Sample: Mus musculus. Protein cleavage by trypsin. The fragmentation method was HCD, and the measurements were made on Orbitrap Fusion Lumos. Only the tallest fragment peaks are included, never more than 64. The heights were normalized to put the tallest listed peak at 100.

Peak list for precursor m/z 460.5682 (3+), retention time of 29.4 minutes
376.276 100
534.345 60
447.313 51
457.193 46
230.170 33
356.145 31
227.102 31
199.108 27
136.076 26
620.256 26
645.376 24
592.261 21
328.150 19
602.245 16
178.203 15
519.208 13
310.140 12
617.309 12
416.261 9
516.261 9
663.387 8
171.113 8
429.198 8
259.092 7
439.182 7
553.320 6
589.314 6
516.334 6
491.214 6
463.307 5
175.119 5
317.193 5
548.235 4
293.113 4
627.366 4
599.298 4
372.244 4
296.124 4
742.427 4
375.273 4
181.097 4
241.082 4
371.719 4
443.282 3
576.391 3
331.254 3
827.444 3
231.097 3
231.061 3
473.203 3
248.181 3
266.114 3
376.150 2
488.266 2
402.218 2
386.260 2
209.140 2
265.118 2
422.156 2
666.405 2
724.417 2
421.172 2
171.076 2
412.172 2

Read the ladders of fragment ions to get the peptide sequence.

Given a precursor m/z of 460.5682 and a charge of 3+, the neutral mass equals 1378.683 Da.

The y ions, taken from the C-terminus, build up from water plus a proton (19.018):
y1 376.276: +357.258 = K(+229.16)
y2 447.313: +71.037 = A
y3 534.345: +87.032 = S
y4 663.387: +129.042 = E
Taking the last y ion from MH+ leaves 716.30 = a gap (residues unknown)

We read the b series from the N-terminus, starting from a proton (1.007):
b2 199.108: +198.101 = a gap that may be P + T (this step gives no order)
b3 328.150: +129.042 = E
b4 457.193: +129.043 = E
b5 620.256: +163.063 = Y

Joining the ladders at b 620.256 and y 663.387: 97.05 = P

Reading, N- to C-terminus: <198.101>EEYPESAK(tmt) (unresolved stretches are given as masses).

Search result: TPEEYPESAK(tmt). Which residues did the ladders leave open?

Gap 198.101 -> TP (198.100)
The peptide's calculated mass is 1378.682 Da.

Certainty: 0.99
Peaks accounted for:
| m/z | ion |
|---|---|
| 376.276 | y_1 |
| 447.313 | y_2 |
| 534.345 | y_3 |
| 663.387 | y_4 |
| 199.108 | b_2 |
| 328.150 | b_3 |
| 457.193 | b_4 |
| 620.256 | b_5 |
| 516.334 | y_3-H2O |
| 645.376 | y_4-H2O |
| 742.427 | y_5-H2O |
| 371.719 | y_5-H2O++ |
| 181.097 | b_2-H2O |
| 310.140 | b_3-H2O |
| 439.182 | b_4-H2O |
| 602.245 | b_5-H2O |
| 171.113 | a_2 |
| 429.198 | a_4 |
| 592.261 | a_5 |
| 227.102 | PE internal |
| 231.097 | EE-CO internal |
| 241.082 | EE-H2O internal |
| 259.092 | EE internal |
| 265.118 | EY-CO internal |
| 293.113 | EY internal |
| 356.145 | PEE internal |
| 422.156 | EEY internal |
| 519.208 | PEEY internal |
| 136.076 | immonium Y |
| 230.170 | tag ion |